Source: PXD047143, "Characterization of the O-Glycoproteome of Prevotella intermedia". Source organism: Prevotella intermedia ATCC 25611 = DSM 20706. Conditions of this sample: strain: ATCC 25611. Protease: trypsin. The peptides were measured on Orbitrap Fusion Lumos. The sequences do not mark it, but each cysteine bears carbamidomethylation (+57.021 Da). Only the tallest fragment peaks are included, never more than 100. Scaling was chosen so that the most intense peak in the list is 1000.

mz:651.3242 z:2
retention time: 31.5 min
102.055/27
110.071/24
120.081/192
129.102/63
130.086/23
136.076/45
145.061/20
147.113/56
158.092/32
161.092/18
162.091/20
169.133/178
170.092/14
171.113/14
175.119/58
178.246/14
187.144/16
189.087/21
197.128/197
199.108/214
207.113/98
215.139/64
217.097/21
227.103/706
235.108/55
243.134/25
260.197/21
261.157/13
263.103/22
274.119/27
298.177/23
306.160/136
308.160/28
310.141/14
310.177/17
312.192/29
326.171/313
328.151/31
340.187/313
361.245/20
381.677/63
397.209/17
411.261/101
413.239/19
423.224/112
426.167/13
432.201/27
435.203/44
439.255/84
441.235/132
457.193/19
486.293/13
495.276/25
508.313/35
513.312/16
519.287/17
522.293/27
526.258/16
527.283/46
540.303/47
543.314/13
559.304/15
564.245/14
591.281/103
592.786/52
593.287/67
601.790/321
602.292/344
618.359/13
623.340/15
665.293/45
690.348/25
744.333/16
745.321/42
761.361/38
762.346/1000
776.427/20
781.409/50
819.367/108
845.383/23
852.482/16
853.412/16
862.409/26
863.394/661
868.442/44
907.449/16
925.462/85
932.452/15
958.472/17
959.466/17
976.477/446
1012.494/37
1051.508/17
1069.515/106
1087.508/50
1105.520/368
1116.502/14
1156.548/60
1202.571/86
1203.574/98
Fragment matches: 175.119 = y1 +R, 306.160 = y2 +M, 435.203 = y3 +E, 564.245 = y4 +Q(deam), 665.293 = y5 +T, 762.346 = y6 +P, 381.677 = y6^2, 863.394 = y7 +T, 432.201 = y7^2, 976.477 = y8 +I, 1105.520 = y9 +E, 1202.571 = y10 +P, 601.790 = y10^2, 197.128 = b2 +VP, 326.171 = b3 +E, 439.255 = b4 +I, 540.303 = b5 +T, 158.092 = y1-NH3, 744.333 = y6-H2O, 745.321 = y6-NH3, 845.383 = y7-H2O, 958.472 = y8-H2O, 1087.508 = y9-H2O, 592.786 = y10-H2O^2, 308.160 = b3-H2O, 522.293 = b5-H2O, 169.133 = a2, 298.177 = a3, 411.261 = a4, 171.113 = int(TP-CO), 187.144 = int(IT-CO), 199.108 = int(TP), 215.139 = int(IT), 227.103 = int(PE), 243.134 = int(EI), 310.141 = int(PTQ(deam)-H2O), 312.192 = int(ITP), 328.151 = int(PTQ(deam)), 340.187 = int(PEI), 413.239 = int(ITPT), 441.235 = int(PEIT), 457.193 = int(PTQ(deam)E), 102.055 = Imm-E, 593.287 = y10-H2O^2 13C, 602.292 = y10^2 13C, 1203.574 = y10 13C
Assignment: VPEITPTQ(deam)EMR
Match confidence: 99%
Other possibilities: none found
Modifications: deamidation on Q8
Monoisotopic mass: 1300.6333 Da
Explained intensity: 77%
Backbone bonds with an ion: 10 of 10
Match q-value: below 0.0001
Precursor neutral mass: 1300.634 Da